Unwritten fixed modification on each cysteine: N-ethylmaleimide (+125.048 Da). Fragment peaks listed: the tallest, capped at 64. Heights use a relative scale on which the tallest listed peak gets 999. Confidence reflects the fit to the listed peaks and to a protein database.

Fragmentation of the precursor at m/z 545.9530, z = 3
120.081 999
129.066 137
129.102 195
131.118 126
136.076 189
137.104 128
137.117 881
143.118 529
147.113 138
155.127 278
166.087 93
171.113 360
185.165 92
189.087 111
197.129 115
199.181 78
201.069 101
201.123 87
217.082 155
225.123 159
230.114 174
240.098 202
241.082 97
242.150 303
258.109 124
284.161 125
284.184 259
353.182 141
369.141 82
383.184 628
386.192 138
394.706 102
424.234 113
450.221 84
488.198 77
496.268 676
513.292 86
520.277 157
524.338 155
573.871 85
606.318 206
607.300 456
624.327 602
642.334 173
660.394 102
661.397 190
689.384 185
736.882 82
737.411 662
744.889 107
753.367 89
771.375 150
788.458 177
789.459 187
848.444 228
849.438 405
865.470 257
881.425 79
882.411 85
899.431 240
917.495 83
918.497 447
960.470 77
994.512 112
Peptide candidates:
#1 FK[+8.0142]TQEEQLQLCK[+8.0142] (confident, 99%)
Modified residues: a heavy SILAC label on K2 and a heavy SILAC label on K12; Cleavages seen: 10 of 11; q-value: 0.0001; Taxon: Drosophila melanogaster; Measured neutral mass: 1634.837 Da
Interpreted peaks: 120.081 [imm. F], 137.117 [y1-H2O], 155.127 [y1], 230.114 [int. TQ], 240.098 [int. QE-H2O], 242.150 [int. QL], 258.109 [int. QE], 284.184 [b2], 383.184 [y2], 386.192 [b6^2+], 450.221 [b7^2+], 488.198 [int. TQEE], 496.268 [y3], 513.292 [b4], 606.318 [y4-H2O], 607.300 [y4-NH3], 624.327 [y4], 642.334 [b5], 737.411 [y5], 744.889 [y11^2+], 753.367 [b6-H2O], 771.375 [b6], 848.444 [y6-NH3], 865.470 [y6], 881.425 [b7-H2O], 882.411 [b7-NH3], 899.431 [b7], 994.512 [y7]

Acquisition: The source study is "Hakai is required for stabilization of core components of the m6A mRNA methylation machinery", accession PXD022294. The sample comes from Drosophila melanogaster. Sample conditions: strain: S2R+; material: cells; silac mix: Hakai knockdown (heavy) vs lacZ control knockdown (light), forward. Cleaved with trypsin. Fragment spectra were generated by HCD and measured on Q Exactive Plus.